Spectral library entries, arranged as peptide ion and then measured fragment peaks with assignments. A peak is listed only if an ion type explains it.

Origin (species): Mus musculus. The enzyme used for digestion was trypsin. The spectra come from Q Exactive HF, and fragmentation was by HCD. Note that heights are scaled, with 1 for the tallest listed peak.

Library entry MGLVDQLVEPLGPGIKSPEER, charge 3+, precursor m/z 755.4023
175.119 0.35 "y1"
189.069 0.51 "b2"
244.093 0.30 "DQ internal"
302.153 0.82 "b3"
304.162 0.25 "y2"
357.177 0.30 "DQL internal"
456.247 0.17 "LVDQ internal"
530.257 0.18 "y4"
535.285 0.22 "y10^2"
617.288 0.23 "y5"
640.355 1.00 "y12^2"
695.869 0.24 "y13-18^2"
704.877 0.25 "y13^2"
745.384 0.27 "y6"
810.952 0.26 "y15^2"
866.473 0.19 "y16-17^2"
932.498 0.33 "y17^2"
1012.544 0.36 "y9"
1279.703 0.80 "y12"
1408.741 0.27 "y13"
Confidence: high

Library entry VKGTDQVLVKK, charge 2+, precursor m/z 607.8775
84.081 0.18 "Imm-K-17"
101.071 0.04 "Imm-Q"
129.102 1.00 "y1-18"
130.087 0.06 "y1-17"
147.113 0.13 "y1"
228.170 0.13 "b2"
275.207 0.10 "y2"
306.158 0.03 "b6-18^2"
374.278 0.04 "y3"
487.357 0.03 "y4"
549.836 0.03 "y10-17^2"
558.344 0.19 "y10^2"
598.877 0.03 "parent-18^2"
714.484 0.04 "y6"
829.523 0.03 "y7"
841.473 0.06 "b8"
940.555 0.05 "b9"
969.568 0.03 "y9-18"
987.583 0.45 "y9"
Confidence: high

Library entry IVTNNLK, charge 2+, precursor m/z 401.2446
72.081 0.22 "Imm-V"
74.060 0.03 "Imm-T"
84.081 0.12 "Imm-K-17"
86.097 1.00 "Imm-L/I"
129.102 0.12 "y1-18"
130.086 0.03 "y1-17"
147.113 0.07 "y1"
185.165 0.67 "a2"
213.160 0.12 "b2"
216.098 0.11 "TN internal"
260.197 0.08 "y2"
330.140 0.12 "TNN internal"
335.696 0.02 "y6-18^2"
357.213 0.02 "y3-17"
374.242 0.05 "y3"
443.225 0.04 "TNNL internal"
488.282 0.03 "y4"
542.294 0.02 "b5"
589.330 0.31 "y5"
688.397 0.09 "y6"
Confidence: high

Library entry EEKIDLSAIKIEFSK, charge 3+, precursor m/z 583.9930
129.102 1.00 "y1-18"
130.087 0.11 "y1-17"
147.112 0.15 "y1"
234.145 0.14 "y2"
369.176 0.09 "b3-18"
381.212 0.14 "y3"
482.260 0.14 "b4-18"
568.338 0.11 "y10^2"
577.991 0.39 "parent-18^3"
597.288 0.13 "b5-18"
623.339 0.35 "y5"
625.851 0.12 "y11^2"
682.391 0.10 "y12^2"
746.440 0.11 "y13^2"
751.436 0.35 "y6"
864.518 0.12 "y7"
Confidence: high